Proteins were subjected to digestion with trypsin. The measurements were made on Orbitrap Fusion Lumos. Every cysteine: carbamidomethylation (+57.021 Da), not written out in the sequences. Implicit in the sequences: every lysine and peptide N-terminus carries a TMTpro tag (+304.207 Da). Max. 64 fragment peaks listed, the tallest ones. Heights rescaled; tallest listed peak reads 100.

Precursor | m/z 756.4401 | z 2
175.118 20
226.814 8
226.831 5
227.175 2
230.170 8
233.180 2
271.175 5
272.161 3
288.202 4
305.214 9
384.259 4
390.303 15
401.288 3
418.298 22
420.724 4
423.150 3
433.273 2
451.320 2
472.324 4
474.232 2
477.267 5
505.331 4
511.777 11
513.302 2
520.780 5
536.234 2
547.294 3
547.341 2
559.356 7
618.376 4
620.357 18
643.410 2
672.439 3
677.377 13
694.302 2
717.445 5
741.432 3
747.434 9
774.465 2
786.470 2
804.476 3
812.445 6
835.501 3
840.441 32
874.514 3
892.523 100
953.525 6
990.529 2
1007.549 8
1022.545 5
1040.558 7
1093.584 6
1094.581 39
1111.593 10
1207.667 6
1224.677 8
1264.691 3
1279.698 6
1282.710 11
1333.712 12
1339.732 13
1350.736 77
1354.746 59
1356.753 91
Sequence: ISDGYISALLR
ID confidence: high, 99%
Alternatives: none close
Modifications: only the fixed ones
Theoretical neutral mass: 1510.8680 Da
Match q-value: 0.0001
Observed mass: 1510.866 Da
Stretches of unproven order: none
Fragment matches: {"y8": 892.52, "y10": 1094.58, "b5": 840.44, "b1": 418.30, "y1": 175.12, "b3": 620.36, "a1": 390.30, "b4": 677.38, "b8": 1111.59, "intact tag": 305.21, "prec-H2O^2": 747.43, "y9": 1007.55, "b9": 1224.68, "y5": 559.36, "b7": 1040.56, "b8-H2O": 1093.58, "b6": 953.53, "a5": 812.45, "y2-NH3": 271.18, "b7-H2O": 1022.55, "y2": 288.20, "b2": 505.33, "y3-NH3": 384.26, "y4": 472.32, "y6": 672.44, "y3": 401.29, "internal SDGY": 423.15, "y8-H2O": 874.51, "internal ISA": 272.16, "y7": 835.50, "y9-NH3": 990.53, "internal LL": 227.18}